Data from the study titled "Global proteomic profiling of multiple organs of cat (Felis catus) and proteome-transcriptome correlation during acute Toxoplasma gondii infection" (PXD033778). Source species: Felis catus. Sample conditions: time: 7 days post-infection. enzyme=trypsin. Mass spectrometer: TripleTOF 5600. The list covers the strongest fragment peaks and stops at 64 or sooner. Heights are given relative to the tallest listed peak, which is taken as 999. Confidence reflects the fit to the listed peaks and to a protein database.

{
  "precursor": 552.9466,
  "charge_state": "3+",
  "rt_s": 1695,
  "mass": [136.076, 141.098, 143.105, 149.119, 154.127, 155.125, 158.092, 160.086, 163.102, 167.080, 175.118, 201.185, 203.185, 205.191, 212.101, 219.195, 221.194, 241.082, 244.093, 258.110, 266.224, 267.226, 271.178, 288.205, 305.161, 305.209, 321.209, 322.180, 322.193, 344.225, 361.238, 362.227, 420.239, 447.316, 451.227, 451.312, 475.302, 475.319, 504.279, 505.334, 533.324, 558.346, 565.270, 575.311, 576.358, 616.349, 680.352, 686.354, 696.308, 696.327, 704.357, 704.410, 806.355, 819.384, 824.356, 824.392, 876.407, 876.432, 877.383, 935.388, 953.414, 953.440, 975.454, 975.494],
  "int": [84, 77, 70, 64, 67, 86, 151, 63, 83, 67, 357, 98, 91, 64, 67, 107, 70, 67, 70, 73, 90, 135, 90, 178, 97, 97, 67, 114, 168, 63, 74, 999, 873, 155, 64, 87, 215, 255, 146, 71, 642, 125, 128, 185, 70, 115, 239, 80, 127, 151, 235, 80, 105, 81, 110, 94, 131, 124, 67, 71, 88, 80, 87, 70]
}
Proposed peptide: [iTRAQ8plex]-GITQEQMNEFR (confidence 99%)
Mods: an iTRAQ 8-plex tag on the N-terminus
Calculated monoisotopic mass: 1655.8244 Da
Precursor mass error: -3.9 ppm
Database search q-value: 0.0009
Protein's organism: Felis catus
Fragment ions: 158.092 y1-NH3, 175.118 y1, 305.161 y2-NH3, 305.209 tag ion, 322.193 y2, 362.227 b1, 447.316 a2, 451.227 y3, 475.319 b2, 558.346 b3-H2O, 565.270 y4, 576.358 b3, 696.308 y5, 704.410 b4, 806.355 y6-H2O, 824.356 y6, 935.388 y7-H2O, 953.414 y7